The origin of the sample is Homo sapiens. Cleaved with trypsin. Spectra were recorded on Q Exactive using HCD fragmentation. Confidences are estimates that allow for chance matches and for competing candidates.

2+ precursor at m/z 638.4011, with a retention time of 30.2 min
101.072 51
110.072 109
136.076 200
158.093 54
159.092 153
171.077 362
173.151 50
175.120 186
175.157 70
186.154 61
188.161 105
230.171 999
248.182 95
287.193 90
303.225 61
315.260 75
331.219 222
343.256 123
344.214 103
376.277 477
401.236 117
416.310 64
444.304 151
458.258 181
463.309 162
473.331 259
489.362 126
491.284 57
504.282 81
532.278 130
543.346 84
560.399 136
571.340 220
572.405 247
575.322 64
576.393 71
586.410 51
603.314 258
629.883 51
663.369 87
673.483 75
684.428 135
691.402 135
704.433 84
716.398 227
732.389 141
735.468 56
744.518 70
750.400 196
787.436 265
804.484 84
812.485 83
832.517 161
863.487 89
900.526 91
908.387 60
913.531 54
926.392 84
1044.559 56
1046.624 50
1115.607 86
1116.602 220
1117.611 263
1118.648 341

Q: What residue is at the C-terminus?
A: Lysine [K].

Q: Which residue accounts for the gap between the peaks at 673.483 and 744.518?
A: With a residue mass of 71.037, alanine (A) matches the gap of 71.035.

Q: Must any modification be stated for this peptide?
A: Yes. Reportable: a TMT 6/10/11-plex tag on the N-terminus and a TMT 6/10/11-plex tag on K8.

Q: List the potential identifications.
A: [TMT6plex]-GNMALAIK[TMT6plex], probability 99%

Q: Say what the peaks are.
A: {"230.171": "whole tag", "287.193": "b1", "376.277": "y1", "401.236": "b2", "489.362": "y2", "504.282": "a3", "532.278": "b3", "560.399": "y3", "575.322": "a4", "603.314": "b4", "629.883": "precursor-NH3^2", "673.483": "y4", "716.398": "b5", "744.518": "y5", "787.436": "b6", "900.526": "b7"}
Probable co-eluting peptide: [TMT6plex]-NNIIQTWR [z=2] - y1 175.120, b2 458.258, b3 571.340, b4 684.428, b5 812.485, b6 913.531